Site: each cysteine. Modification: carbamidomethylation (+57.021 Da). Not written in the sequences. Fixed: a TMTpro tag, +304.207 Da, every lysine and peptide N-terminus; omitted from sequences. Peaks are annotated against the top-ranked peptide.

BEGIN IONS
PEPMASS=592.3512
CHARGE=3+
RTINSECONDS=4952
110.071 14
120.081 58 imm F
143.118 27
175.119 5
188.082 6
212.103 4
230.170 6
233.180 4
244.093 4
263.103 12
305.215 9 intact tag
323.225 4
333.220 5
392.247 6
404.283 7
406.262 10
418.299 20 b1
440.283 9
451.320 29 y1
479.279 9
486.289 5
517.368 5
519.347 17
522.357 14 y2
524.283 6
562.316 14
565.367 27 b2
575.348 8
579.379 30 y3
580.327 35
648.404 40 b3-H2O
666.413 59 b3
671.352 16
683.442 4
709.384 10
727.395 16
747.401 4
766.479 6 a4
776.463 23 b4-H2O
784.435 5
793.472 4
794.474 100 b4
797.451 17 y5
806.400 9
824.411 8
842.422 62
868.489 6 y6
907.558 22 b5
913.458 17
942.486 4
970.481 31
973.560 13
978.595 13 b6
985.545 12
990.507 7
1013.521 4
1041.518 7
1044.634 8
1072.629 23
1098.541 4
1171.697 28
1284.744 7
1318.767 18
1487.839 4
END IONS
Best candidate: LFTQLAMSGAK
Estimated confidence: 0.99
Mods: only the fixed ones
Mass error: +0.5 ppm
Cleavages seen: 9 of 10
Taxon: Rattus norvegicus

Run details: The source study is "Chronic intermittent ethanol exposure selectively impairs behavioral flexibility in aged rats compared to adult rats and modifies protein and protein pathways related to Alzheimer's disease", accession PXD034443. Species sampled: Rattus norvegicus. Experimental condition: material: hippocampus; time: aged (70 weeks old at start); tmt mix: ethanol gavage and water gavage rats; fraction: 3. Digestion was done with trypsin. Acquired on Q Exactive HF.